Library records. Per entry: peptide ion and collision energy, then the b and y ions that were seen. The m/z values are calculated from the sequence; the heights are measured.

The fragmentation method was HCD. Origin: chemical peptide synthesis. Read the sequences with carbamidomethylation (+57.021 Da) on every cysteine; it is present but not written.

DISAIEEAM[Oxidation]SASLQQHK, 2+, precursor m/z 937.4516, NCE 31
1) peak 229.118 64 [b(2)]
2) peak 284.172 23 [y(2)]
3) peak 316.150 30 [b(3)]
4) peak 387.187 100 [b(4)]
5) peak 500.271 52 [b(5)]
6) peak 540.289 21 [y(4)]
7) peak 629.314 18 [b(6)]
8) peak 740.405 71 [y(6)]
9) peak 744.362 23 [y(13) 2+]
10) peak 811.442 23 [y(7)]
11) peak 823.396 21 [y(15) 2+]
12) peak 898.474 71 [y(8)]
13) peak 1045.510 21 [y(9)]
14) peak 1116.547 54 [y(10)]
15) peak 1245.589 50 [y(11)]
16) peak 1374.632 70 [y(12)]

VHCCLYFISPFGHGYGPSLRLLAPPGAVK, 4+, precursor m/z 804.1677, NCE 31
1) peak 147.113 29 [y(1)]
2) peak 237.135 100 [b(2)]
3) peak 246.181 16 [y(2)]
4) peak 317.218 4 [y(3)]
5) peak 397.165 24 [b(3)]
6) peak 417.175 4 [b(6) 2+]
7) peak 471.293 7 [y(5)]
8) peak 490.710 6 [b(7) 2+]
9) peak 557.196 8 [b(4)]
10) peak 568.345 45 [y(6)]
11) peak 578.333 13 [y(17) 3+]
12) peak 597.341 4 [y(18) 3+]
13) peak 639.382 6 [y(7)]
14) peak 646.363 4 [y(19) 3+]
15) peak 659.914 3 [y(13) 2+]
16) peak 670.280 17 [b(5)]
17) peak 678.714 41 [y(20) 3+]
18) peak 688.425 9 [y(14) 2+]
19) peak 707.725 22 [y(21) 3+]
20) peak 745.420 4 [y(22) 3+]
21) peak 769.956 10 [y(15) 2+]
22) peak 794.442 8 [y(23) 3+]
23) peak 798.467 39 [y(16) 2+]
24) peak 833.343 27 [b(6)]
25) peak 848.797 6 [y(24) 3+]
26) peak 866.996 17 [y(17) 2+]
27) peak 882.775 4 [b(23) 3+]
28) peak 886.492 4 [y(25) 3+]
29) peak 895.507 25 [y(18) 2+]
30) peak 939.835 4 [y(26) 3+]
31) peak 966.484 6 [b(26) 3+]
32) peak 969.041 14 [y(19) 2+]
33) peak 980.412 24 [b(7)]
34) peak 993.179 10 [y(27) 3+]
35) peak 1017.568 46 [y(20) 2+]
36) peak 1061.084 45 [y(21) 2+]
37) peak 1093.496 10 [b(8)]
38) peak 1180.528 7 [b(9)]
39) peak 1191.160 12 [y(23) 2+]
40) peak 1272.692 6 [y(24) 2+]
41) peak 1318.821 3 [y(13)]
42) peak 1323.659 3 [b(23) 2+]
43) peak 1329.234 5 [y(25) 2+]
44) peak 1375.842 3 [y(14)]
45) peak 1595.927 4 [y(16)]

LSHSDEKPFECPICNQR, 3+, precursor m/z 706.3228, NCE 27
1) peak 175.119 7 [y(1)]
2) peak 201.123 7 [b(2)]
3) peak 338.182 22 [b(3)]
4) peak 394.198 39 [y(6) 2+]
5) peak 425.214 6 [b(4)]
6) peak 447.719 6 [b(8) 2+]
7) peak 474.213 19 [y(7) 2+]
8) peak 521.254 6 [b(9) 2+]
9) peak 540.241 11 [b(5)]
10) peak 577.251 20 [y(4)]
11) peak 585.775 13 [b(10) 2+]
12) peak 660.795 33 [y(10) 2+]
13) peak 665.790 31 [b(11) 2+]
14) peak 669.284 41 [b(6)]
15) peak 690.335 13 [y(5)]
16) peak 714.317 4 [b(12) 2+]
17) peak 724.842 9 [y(11) 2+]
18) peak 770.859 9 [b(13) 2+]
19) peak 787.388 100 [y(6)]
20) peak 789.364 22 [y(12) 2+]
21) peak 797.379 9 [b(7)]
22) peak 846.877 15 [y(13) 2+]
23) peak 890.393 80 [y(14) 2+]
24) peak 947.419 26 [y(7)]
25) peak 958.923 15 [y(15) 2+]
26) peak 1002.439 6 [y(16) 2+]
27) peak 1041.500 6 [b(9)]
28) peak 1076.461 15 [y(8)]
29) peak 1223.530 7 [y(9)]
30) peak 1320.582 15 [y(10)]
31) peak 1330.573 7 [b(11)]

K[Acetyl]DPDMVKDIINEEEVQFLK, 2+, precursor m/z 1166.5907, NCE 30
1) peak 147.113 4 [y(1)]
2) peak 260.197 6 [y(2)]
3) peak 286.140 13 [b(2)]
4) peak 407.265 11 [y(3)]
5) peak 498.219 6 [b(4)]
6) peak 535.324 11 [y(4)]
7) peak 629.260 11 [b(5)]
8) peak 634.392 6 [y(5)]
9) peak 728.328 18 [b(6)]
10) peak 763.435 4 [y(6)]
11) peak 785.377 3 [b(13) 2+]
12) peak 802.930 4 [y(13) 2+]
13) peak 849.898 12 [b(14) 2+]
14) peak 852.464 2 [y(14) 2+]
15) peak 892.477 7 [y(7)]
16) peak 899.432 2 [b(15) 2+]
17) peak 917.985 6 [y(15) 2+]
18) peak 963.462 5 [b(16) 2+]
19) peak 971.450 8 [b(8)]
20) peak 1021.520 4 [y(8)]
21) peak 1024.024 100 [y(17) 2+]
22) peak 1036.996 4 [b(17) 2+]
23) peak 1081.538 5 [y(18) 2+]
24) peak 1084.534 9 [b(9)]
25) peak 1093.538 1 [b(18) 2+]
26) peak 1135.563 19 [y(9)]
27) peak 1197.618 8 [b(10)]
28) peak 1248.647 15 [y(10)]
29) peak 1311.661 3 [b(11)]
30) peak 1361.731 8 [y(11)]
31) peak 1476.758 16 [y(12)]
32) peak 1604.853 15 [y(13)]
33) peak 1698.789 2 [b(14)]
34) peak 1703.921 5 [y(14)]
35) peak 1834.962 2 [y(15)]

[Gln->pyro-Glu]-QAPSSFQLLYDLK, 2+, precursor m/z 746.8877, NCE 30
1) peak 147.113 16 [y(1)]
2) peak 183.076 1 [b(2)]
3) peak 260.197 32 [y(2)]
4) peak 280.129 15 [b(3)]
5) peak 367.161 12 [b(4)]
6) peak 375.224 33 [y(3)]
7) peak 454.193 7 [b(5)]
8) peak 520.295 2 [y(8) 2+]
9) peak 538.287 49 [y(4)]
10) peak 601.262 7 [b(6)]
11) peak 651.371 41 [y(5)]
12) peak 655.853 100 [y(11) 2+]
13) peak 729.320 11 [b(7)]
14) peak 764.455 36 [y(6)]
15) peak 842.404 27 [b(8)]
16) peak 892.514 37 [y(7)]
17) peak 955.488 4 [b(9)]
18) peak 1039.582 34 [y(8)]
19) peak 1126.614 23 [y(9)]
20) peak 1213.646 17 [y(10)]
21) peak 1310.699 1 [y(11)]

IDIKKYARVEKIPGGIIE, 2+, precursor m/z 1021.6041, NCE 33
1) peak 148.060 4 [y(1)]
2) peak 229.118 17 [b(2)]
3) peak 261.145 14 [y(2)]
4) peak 342.202 5 [b(3)]
5) peak 470.297 2 [b(4)]
6) peak 585.324 100 [y(6)]
7) peak 598.392 5 [b(5)]
8) peak 672.904 17 [b(11) 2+]
9) peak 698.408 12 [y(7)]
10) peak 729.446 23 [b(12) 2+]
11) peak 761.456 7 [b(6)]
12) peak 777.972 13 [b(13) 2+]
13) peak 786.959 3 [y(14) 2+]
14) peak 806.483 4 [b(14) 2+]
15) peak 826.503 7 [y(8)]
16) peak 832.493 4 [b(7)]
17) peak 834.993 37 [b(15) 2+]
18) peak 851.007 6 [y(15) 2+]
19) peak 891.535 45 [b(16) 2+]
20) peak 907.549 14 [y(16) 2+]
21) peak 948.077 21 [b(17) 2+]
22) peak 988.594 16 [b(8)]
23) peak 1087.662 4 [b(9)]
24) peak 1210.715 4 [y(11)]
25) peak 1216.705 14 [b(10)]
26) peak 1281.753 8 [y(12)]
27) peak 1344.800 44 [b(11)]
28) peak 1444.816 16 [y(13)]
29) peak 1457.884 63 [b(12)]
30) peak 1572.911 17 [y(14)]
31) peak 1668.979 4 [b(15)]

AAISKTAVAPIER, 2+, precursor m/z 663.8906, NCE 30
1) peak 175.119 9 [y(1)]
2) peak 256.166 14 [b(3)]
3) peak 304.162 4 [y(2)]
4) peak 343.198 16 [b(4)]
5) peak 471.293 11 [b(5)]
6) peak 492.795 12 [y(9) 2+]
7) peak 514.298 19 [y(4)]
8) peak 536.311 23 [y(10) 2+]
9) peak 572.340 13 [b(6)]
10) peak 585.336 34 [y(5)]
11) peak 592.854 12 [y(11) 2+]
12) peak 643.377 8 [b(7)]
13) peak 684.404 34 [y(6)]
14) peak 742.446 9 [b(8)]
15) peak 755.441 41 [y(7)]
16) peak 813.483 5 [b(9)]
17) peak 856.489 100 [y(8)]
18) peak 984.584 18 [y(9)]
19) peak 1071.616 27 [y(10)]